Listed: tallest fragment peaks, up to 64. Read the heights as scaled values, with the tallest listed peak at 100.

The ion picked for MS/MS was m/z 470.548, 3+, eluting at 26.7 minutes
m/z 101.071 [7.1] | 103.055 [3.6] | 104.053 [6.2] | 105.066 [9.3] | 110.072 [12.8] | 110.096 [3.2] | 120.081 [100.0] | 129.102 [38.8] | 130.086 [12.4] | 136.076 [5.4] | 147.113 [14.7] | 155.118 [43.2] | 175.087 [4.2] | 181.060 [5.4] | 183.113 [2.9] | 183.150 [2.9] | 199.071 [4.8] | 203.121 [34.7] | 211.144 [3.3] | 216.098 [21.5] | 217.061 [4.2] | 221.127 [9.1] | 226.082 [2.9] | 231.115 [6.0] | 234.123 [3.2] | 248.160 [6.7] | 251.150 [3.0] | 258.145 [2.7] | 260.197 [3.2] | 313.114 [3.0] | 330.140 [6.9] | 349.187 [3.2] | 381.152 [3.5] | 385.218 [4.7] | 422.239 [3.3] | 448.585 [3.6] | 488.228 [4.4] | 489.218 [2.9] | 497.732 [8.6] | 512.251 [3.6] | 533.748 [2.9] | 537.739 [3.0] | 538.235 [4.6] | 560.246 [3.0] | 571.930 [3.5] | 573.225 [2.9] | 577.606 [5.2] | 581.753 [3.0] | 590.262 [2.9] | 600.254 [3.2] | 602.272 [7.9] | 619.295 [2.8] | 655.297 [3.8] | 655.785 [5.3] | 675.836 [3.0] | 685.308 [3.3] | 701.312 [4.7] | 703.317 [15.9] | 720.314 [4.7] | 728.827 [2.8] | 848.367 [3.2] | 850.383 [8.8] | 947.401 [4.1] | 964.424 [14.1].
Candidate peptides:
- VMSQNFTNCHTK (confidence 99%)
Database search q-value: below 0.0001
Source protein: Ras GTPase-activating protein-binding protein 1 (G3bp1, P97855)
Protein's organism: Mus musculus
Observed mass: 1408.622 Da
Order taken from the database: S3-Q4
Ion assignments:
imm F 120.081
y1-H2O 129.102
a2 203.121
internal SQ 216.098
y6 703.317
y1 147.113
y8 964.424
imm H 110.072
y1-NH3 130.086
y7 850.383
y5 602.272
imm Q 101.071
internal SQN 330.140
y2 248.160
imm M 104.053
b2 231.115
y11(2+) 655.785
y3 385.218
y9-NH3(2+) 538.235
y4 488.228
y8-NH3 947.401
y6-H2O 685.308
b5 560.246
y9-H2O(2+) 537.739
b10-NH3(2+) 573.225
y10(2+) 590.262

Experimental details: Sample organism: Mus musculus. Experimental condition: strain: NRAS-mutated mouse melanoma cells; material: cultured melanoma cells; medium: HAM F-12 with 10% fetal bovine serum; extract: anti-ARAF immunoprecipitation, on-bead tryptic digest. Peptides were produced with trypsin as the protease. MS2 spectra: HCD, acquired on Q Exactive HF-X.